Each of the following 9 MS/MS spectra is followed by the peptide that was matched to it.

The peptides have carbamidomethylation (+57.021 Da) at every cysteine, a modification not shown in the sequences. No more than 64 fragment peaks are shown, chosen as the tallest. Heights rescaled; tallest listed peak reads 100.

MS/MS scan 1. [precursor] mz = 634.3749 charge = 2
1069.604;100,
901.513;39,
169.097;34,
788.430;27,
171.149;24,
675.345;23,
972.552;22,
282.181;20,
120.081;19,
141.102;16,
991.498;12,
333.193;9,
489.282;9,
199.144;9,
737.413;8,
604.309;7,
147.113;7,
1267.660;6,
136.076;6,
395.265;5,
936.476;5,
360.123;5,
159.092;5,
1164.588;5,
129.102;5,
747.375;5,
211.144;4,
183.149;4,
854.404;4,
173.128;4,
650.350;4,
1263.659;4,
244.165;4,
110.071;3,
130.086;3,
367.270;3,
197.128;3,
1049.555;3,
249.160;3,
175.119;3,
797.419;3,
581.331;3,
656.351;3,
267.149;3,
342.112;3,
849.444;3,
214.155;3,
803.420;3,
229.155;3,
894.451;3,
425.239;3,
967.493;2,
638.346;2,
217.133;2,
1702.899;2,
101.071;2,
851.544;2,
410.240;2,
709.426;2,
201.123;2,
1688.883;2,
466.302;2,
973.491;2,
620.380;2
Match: VVPAILADGVWK [confident, 99%]
Matched peaks:
147.113 → y1
333.193 → y2
489.282 → y4
604.309 → y5
675.345 → y6
788.430 → y7
901.513 → y8
972.552 → y9
1069.604 → y10
199.144 → b2
129.102 → y1-H2O
130.086 → y1-NH3
171.149 → a2
141.102 → int PA-CO
169.097 → int PA
197.128 → int VP
282.181 → int PAI
395.265 → int PAIL
466.302 → int PAILA
581.331 → int PAILAD
159.092 → immonium W

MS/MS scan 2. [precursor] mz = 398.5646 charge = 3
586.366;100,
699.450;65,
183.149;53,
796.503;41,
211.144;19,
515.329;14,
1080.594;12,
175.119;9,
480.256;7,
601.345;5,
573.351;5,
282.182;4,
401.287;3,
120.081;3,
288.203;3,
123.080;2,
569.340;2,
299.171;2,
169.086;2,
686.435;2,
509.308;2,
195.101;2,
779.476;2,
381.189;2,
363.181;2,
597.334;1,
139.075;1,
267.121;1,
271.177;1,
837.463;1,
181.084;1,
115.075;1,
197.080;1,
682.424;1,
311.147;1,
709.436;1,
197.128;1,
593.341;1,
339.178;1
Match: LSRPFLGFTR [fairly confident, 90%]
Matched peaks:
175.119 → y1
480.256 → y4
593.341 → y5
837.463 → y7
1080.594 → y9
601.345 → b5
573.351 → a5
120.081 → immonium F

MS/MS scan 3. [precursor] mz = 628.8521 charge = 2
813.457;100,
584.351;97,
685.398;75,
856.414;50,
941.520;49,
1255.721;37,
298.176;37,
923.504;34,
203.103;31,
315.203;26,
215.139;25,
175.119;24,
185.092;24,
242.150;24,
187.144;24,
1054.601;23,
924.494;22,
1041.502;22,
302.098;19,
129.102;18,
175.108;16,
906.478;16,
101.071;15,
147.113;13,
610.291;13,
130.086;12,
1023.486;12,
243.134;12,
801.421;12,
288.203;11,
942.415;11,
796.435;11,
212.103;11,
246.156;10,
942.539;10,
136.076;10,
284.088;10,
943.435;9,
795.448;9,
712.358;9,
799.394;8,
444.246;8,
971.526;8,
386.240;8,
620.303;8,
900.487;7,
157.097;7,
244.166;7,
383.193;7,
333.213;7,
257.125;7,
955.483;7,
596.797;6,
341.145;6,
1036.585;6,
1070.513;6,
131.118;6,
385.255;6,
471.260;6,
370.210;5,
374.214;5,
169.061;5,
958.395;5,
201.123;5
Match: TTLQQTPLQAR [confident, 99%]
Matched peaks:
175.119 → y1
246.156 → y2
374.214 → y3
584.351 → y5
685.398 → y6
813.457 → y7
941.520 → y8
471.260 → y8++
1054.601 → y9
203.103 → b2
444.246 → b4
795.448 → y7-H2O
796.435 → y7-NH3
923.504 → y8-H2O
924.494 → y8-NH3
1036.585 → y9-H2O
185.092 → b2-H2O
298.176 → b3-H2O
175.108 → a2
187.144 → int TL-CO
215.139 → int TL
242.150 → int LQ
257.125 → int QQ
370.210 → int LQQ
101.071 → immonium Q

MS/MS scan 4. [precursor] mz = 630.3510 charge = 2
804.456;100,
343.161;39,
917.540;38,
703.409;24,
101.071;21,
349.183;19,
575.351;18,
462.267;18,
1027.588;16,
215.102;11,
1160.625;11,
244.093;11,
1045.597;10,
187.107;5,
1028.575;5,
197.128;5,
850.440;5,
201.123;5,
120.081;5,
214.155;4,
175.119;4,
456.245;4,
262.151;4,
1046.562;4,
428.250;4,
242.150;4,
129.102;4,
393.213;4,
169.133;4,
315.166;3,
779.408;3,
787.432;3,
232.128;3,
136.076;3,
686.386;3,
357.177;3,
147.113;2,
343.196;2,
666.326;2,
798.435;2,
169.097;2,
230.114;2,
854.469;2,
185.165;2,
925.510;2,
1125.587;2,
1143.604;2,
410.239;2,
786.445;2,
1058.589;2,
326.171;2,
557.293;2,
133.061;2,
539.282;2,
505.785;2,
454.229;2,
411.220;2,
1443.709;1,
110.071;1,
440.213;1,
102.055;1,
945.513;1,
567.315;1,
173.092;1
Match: VDQITQLLSSR [confident, 99%]
Matched peaks:
175.119 → y1
262.151 → y2
349.183 → y3
462.267 → y4
575.351 → y5
703.409 → y6
804.456 → y7
917.540 → y8
1045.597 → y9
1160.625 → y10
215.102 → b2
343.161 → b3
456.245 → b4
557.293 → b5
798.435 → b7
686.386 → y6-NH3
786.445 → y7-H2O
787.432 → y7-NH3
1027.588 → y9-H2O
1028.575 → y9-NH3
1143.604 → y10-NH3
539.282 → b5-H2O
187.107 → a2
315.166 → a3
428.250 → a4
201.123 → int LS
214.155 → int QI-CO
230.114 → int TQ
242.150 → int QI
244.093 → int DQ
343.196 → int QIT
357.177 → int DQI
101.071 → immonium Q

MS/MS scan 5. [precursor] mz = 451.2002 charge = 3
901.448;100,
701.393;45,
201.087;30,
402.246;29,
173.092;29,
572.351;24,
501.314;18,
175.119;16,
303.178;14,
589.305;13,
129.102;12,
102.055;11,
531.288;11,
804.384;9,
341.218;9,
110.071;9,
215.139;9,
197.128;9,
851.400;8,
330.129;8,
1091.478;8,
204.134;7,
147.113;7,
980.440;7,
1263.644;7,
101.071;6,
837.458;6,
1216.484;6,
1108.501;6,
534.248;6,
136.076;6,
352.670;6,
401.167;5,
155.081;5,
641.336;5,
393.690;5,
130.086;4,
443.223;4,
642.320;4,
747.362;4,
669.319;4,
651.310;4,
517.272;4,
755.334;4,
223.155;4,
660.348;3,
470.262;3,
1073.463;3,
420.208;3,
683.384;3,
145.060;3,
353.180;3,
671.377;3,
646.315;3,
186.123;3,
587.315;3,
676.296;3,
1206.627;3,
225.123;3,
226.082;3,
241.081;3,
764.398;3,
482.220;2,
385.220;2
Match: ENQEFDERER [fairly confident, 90%]
Matched peaks:
175.119 → y1
589.305 → y4
352.670 → y5++
851.400 → y6
980.440 → y7
1108.501 → y8
1091.478 → y8-NH3
226.082 → b2-H2O
102.055 → a1
676.296 → parent++
101.071 → immonium Q

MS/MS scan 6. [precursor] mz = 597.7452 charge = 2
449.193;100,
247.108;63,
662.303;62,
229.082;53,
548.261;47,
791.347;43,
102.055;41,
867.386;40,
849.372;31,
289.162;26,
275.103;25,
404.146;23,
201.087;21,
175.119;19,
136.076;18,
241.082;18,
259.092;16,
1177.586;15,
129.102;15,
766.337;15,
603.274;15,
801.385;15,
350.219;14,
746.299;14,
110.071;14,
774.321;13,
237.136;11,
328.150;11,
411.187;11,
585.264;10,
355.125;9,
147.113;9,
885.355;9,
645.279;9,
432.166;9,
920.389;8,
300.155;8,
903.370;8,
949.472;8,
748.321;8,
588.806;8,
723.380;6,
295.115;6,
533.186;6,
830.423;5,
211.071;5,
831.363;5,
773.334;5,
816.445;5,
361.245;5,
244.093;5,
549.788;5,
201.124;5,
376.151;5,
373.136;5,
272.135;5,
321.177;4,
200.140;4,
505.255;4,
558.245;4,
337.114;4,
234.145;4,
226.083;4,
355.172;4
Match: [Gln->pyro-Glu]-QYEENVCNR [confident, 99%]
Matched peaks:
175.119 → y1
289.162 → y2
449.193 → y3
548.261 → y4
662.303 → y5
791.347 → y6
920.389 → y7
275.103 → b2
404.146 → b3
533.186 → b4
746.299 → b6
272.135 → y2-NH3
432.166 → y3-NH3
645.279 → y5-NH3
773.334 → y6-H2O
774.321 → y6-NH3
903.370 → y7-NH3
247.108 → a2
376.151 → a3
226.083 → int EN-H2O
241.082 → int EE-H2O
244.093 → int EN
259.092 → int EE
355.125 → int EEN-H2O
373.136 → int EEN
102.055 → immonium E
136.076 → immonium Y

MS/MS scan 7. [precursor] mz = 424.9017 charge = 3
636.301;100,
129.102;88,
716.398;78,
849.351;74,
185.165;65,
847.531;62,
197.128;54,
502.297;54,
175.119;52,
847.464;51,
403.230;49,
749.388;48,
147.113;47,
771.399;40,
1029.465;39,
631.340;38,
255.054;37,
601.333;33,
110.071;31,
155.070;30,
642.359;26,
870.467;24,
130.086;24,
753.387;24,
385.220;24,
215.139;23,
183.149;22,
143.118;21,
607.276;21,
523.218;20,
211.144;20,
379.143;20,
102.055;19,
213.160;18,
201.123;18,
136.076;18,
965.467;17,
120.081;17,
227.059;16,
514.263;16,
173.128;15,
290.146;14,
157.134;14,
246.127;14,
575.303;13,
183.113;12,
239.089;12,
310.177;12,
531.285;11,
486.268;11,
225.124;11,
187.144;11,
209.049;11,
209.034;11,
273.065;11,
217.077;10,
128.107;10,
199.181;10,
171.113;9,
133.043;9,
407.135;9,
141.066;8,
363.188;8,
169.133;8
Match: LRDEKEVLDR [confident, 99%]
Matched peaks:
175.119 → y1
290.146 → y2
403.230 → y3
502.297 → y4
631.340 → y5
385.220 → b3
514.263 → b4
642.359 → b5
771.399 → b6
870.467 → b7
753.387 → b6-H2O
486.268 → a4
102.055 → immonium E

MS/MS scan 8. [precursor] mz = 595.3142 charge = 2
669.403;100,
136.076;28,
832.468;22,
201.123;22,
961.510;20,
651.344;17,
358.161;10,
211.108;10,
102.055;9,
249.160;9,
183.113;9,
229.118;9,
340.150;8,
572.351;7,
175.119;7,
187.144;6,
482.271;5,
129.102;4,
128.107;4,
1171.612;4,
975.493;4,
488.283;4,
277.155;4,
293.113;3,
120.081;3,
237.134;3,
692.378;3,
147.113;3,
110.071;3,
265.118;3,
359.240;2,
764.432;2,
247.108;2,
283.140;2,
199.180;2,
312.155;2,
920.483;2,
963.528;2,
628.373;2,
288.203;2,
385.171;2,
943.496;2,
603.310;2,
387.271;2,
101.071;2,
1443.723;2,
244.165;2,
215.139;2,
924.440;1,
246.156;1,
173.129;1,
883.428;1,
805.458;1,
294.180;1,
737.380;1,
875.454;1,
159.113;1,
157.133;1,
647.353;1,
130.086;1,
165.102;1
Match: EVEYPGQVLR [confident, 99%]
Matched peaks:
175.119 → y1
288.203 → y2
387.271 → y3
572.351 → y5
669.403 → y6
832.468 → y7
961.510 → y8
229.118 → b2
358.161 → b3
943.496 → y8-H2O
211.108 → b2-H2O
340.150 → b3-H2O
102.055 → a1
201.123 → a2
265.118 → int EY-CO
283.140 → int PGQ
293.113 → int EY
101.071 → immonium Q
136.076 → immonium Y

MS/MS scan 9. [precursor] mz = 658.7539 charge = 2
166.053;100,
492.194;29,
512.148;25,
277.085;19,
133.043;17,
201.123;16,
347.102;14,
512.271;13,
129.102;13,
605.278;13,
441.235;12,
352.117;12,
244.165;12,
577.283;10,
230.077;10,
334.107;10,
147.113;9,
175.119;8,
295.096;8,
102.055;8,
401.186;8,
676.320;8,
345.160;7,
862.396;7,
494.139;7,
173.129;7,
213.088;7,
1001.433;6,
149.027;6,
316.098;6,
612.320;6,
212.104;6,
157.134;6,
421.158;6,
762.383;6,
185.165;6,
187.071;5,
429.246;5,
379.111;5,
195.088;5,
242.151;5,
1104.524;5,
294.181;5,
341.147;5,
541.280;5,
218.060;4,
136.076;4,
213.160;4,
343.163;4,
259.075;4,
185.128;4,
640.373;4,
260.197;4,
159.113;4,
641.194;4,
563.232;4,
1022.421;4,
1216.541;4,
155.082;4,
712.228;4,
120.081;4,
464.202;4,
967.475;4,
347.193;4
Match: LACM[Oxidation]IAECGEM[Oxidation] [confident, 99%]
Matched peaks:
166.053 → y1
295.096 → y2
352.117 → y3
512.148 → y4
641.194 → y5
712.228 → y6
185.128 → b2
345.160 → b3
492.194 → b4
605.278 → b5
676.320 → b6
277.085 → y2-H2O
334.107 → y3-H2O
494.139 → y4-H2O
541.280 → b5-CH4SO
612.320 → b6-CH4SO
157.134 → a2
464.202 → a4
577.283 → a5
187.071 → int GE
218.060 → int CG
347.102 → int ECG
379.111 → int ACM[Oxidation]
421.158 → int CM[Oxidation]I
102.055 → immonium E
133.043 → immonium C(cam)

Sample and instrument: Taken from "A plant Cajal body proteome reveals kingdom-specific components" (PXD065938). Sample organism: Nicotiana benthamiana. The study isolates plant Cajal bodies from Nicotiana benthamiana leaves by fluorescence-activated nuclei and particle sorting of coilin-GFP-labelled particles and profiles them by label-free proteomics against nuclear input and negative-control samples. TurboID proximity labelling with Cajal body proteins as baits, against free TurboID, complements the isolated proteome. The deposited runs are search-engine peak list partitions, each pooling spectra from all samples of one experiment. Cleaved with trypsin. Fragment peaks have been charge-reduced to 1+ wherever their charge could be determined.